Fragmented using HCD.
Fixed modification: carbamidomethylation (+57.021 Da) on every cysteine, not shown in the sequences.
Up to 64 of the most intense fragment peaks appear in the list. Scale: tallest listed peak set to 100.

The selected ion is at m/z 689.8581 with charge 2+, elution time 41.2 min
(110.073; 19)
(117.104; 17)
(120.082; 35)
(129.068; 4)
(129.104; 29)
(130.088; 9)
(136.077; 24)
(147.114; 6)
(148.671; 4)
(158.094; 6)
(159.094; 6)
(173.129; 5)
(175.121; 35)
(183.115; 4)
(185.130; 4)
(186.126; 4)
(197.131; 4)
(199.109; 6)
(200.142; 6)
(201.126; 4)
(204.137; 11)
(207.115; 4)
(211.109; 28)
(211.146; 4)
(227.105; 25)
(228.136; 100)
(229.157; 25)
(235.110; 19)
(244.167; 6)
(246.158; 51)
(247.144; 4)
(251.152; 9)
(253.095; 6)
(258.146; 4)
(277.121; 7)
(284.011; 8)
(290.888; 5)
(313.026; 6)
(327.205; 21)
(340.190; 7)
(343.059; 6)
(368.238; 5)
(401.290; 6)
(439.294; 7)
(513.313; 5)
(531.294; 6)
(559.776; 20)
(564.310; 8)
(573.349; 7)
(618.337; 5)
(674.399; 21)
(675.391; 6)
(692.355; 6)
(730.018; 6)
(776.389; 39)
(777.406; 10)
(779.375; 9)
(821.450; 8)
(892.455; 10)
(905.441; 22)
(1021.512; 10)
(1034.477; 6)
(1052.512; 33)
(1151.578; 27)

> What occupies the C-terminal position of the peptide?
Arginine (R)

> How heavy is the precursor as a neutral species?
Mass (neutral) 1377.702 Da, computed as (m/z − 1.00728) × 2.

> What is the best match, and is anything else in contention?
VQVFEGTSGIDAR [confident]

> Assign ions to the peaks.
175.121: y1 | 246.158: y2 | 531.294: y5 | 776.389: y8 | 1052.512: y10 | 1151.578: y11 | 228.136: b2 | 327.205: b3 | 905.441: b9 | 158.094: y1-17 | 211.109: b2-17 | 200.142: a2 | 247.144: internal-VF | 258.146: internal-SGI | 277.121: internal-FE | 120.082: imm F

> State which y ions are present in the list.
y1, y2, y5, y8, y10 and y11.

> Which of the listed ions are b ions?
b2, b3 and b9.

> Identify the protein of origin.
V-type proton ATPase subunit B, kidney isoform (ATP6V1B1, P15313), residues 90 to 102.